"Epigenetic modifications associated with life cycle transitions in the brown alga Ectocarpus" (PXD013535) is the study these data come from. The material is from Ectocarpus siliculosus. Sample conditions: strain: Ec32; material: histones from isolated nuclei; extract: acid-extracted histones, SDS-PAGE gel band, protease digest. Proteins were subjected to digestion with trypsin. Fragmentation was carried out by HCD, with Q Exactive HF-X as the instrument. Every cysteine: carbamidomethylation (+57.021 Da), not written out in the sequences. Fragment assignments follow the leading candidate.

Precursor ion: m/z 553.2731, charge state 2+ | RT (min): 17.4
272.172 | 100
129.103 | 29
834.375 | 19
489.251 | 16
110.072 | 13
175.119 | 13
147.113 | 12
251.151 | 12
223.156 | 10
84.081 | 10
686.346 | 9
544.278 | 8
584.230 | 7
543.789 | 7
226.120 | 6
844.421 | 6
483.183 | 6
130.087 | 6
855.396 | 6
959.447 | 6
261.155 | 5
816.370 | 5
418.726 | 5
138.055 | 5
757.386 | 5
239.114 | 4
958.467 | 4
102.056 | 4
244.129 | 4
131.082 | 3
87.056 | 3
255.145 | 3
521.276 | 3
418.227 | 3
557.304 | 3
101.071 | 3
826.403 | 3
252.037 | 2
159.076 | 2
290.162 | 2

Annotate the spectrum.
- y1 +R, 175.119
- y2 +P, 272.172
- y7, 855.396
- b2 +HL, 251.151
- b7, 834.375
- y2-NH3, 255.145
- b7-H2O, 816.370
- a2, 223.156
- TH internal, 239.114
- HTED internal, 483.183
- imm E, 102.056
- imm H, 110.072

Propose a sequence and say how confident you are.
HLTHTEDPR
Posterior probability: 0.99
Further peaks fit a co-eluting peptide: TRGEIEASNK [z=2] - y1 147.113, y2 261.155, b5 557.304, b6 686.346, b7 757.386, b8 844.421